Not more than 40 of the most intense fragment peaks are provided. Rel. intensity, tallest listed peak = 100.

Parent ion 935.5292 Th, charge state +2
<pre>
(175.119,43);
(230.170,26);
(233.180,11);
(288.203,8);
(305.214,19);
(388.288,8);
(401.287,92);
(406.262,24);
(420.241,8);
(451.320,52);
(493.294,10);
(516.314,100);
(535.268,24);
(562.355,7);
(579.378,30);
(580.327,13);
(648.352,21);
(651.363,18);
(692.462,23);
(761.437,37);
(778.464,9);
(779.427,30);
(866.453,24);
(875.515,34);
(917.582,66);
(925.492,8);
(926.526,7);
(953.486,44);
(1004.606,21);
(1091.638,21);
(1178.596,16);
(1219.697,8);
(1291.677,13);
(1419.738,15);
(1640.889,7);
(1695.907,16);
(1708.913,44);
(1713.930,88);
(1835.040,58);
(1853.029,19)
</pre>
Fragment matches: 305.21 [cleaved tag]; 406.26 [b1]; 451.32 [y1]; 493.29 [b2]; 562.36 [y2-NH3]; 579.38 [y2]; 580.33 [b3]; 651.36 [b4]; 692.46 [y3]; 779.43 [b5]; 866.45 [b6]; 917.58 [y5]; 925.49 [a7]; 926.53 [precursor-H2O++]; 953.49 [b7]; 1004.61 [y6]; 1091.64 [y7]; 1178.60 [b9]; 1219.70 [y8]; 1291.68 [b10]; 1419.74 [b11]
Rank 1: (+304.21)-TSSAQSSPQLQK(+304.21) (very high)
Elemental formula: C67[13C]14H138N18[15N]4O27; Precursor error: -0.8 ppm; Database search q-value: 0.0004

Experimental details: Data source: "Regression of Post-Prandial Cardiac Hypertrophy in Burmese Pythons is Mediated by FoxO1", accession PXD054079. This one is from Python bivittatus. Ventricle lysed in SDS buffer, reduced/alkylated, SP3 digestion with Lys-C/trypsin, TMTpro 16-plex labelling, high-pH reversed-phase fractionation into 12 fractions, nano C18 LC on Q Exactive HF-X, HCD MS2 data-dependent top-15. The sample: material: heart ventricle tissue; mixed: pooled feeding timepoints (TMT multiplex). Proteolysis was carried out with trypsin. Note that the instrument was Q Exactive HF-X. Multiply charged fragments may be listed at their singly charged m/z, since the data were charge-deconvoluted.